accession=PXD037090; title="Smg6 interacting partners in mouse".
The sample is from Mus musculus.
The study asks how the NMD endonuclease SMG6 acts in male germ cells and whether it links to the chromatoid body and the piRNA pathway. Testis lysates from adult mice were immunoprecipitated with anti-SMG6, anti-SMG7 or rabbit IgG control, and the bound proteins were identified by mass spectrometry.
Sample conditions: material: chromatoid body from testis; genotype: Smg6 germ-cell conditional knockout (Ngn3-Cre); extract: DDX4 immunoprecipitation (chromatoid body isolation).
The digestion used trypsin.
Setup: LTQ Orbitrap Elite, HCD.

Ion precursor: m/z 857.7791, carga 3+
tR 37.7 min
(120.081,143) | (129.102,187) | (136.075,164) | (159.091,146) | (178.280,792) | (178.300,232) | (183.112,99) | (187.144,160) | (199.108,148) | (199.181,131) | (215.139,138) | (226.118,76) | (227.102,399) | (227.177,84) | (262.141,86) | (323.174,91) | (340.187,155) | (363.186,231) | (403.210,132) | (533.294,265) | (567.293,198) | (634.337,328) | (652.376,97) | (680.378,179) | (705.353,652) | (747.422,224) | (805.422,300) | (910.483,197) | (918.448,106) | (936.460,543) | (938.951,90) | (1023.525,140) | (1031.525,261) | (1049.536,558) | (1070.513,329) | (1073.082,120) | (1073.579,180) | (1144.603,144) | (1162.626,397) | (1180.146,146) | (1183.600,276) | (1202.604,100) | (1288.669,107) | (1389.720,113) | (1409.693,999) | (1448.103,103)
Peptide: GPGGTLPGPAMLIPELC(cam)YLTGLTDK
Match confidence: confident, 99%
Could also be: none in contention
Mods: carbamidomethylation on C17
Molecular formula: C115H187N27O35S2
Calculated mass: 2570.3124 Da
Precursor mass error: +1.2 ppm
Explained intensity: 72%
Source protein: Piwi-like protein 1 (Piwil1, Q9JMB7)
Residues: 372-396
Taxon: Mus musculus
Observed mass: 2570.315 Da
Residues the ladder does not order: G1-A10, P14-E15, G21-L22, D24-K25
Annotated peaks: y1-H2O (129.10), Y immonium (136.08), internal-TL-CO (187.14), internal-PE-CO (199.11), internal-LI-CO (199.18), internal-TL (215.14), internal-GPA (226.12), internal-PE (227.10), internal-LI (227.18), y2 (262.14), internal-IPE (340.19), y3 (363.19), y5 (533.29), internal-PGPAML (567.29), y6 (634.34), y12^2 (705.35), y7 (747.42), b10 (805.42), y8 (910.48), b11-H2O (918.45), b11 (936.46), b12-H2O (1031.53), b12 (1049.54), y9 (1070.51), b13-H2O (1144.60), b13 (1162.63), y10 (1183.60), y12 (1409.69)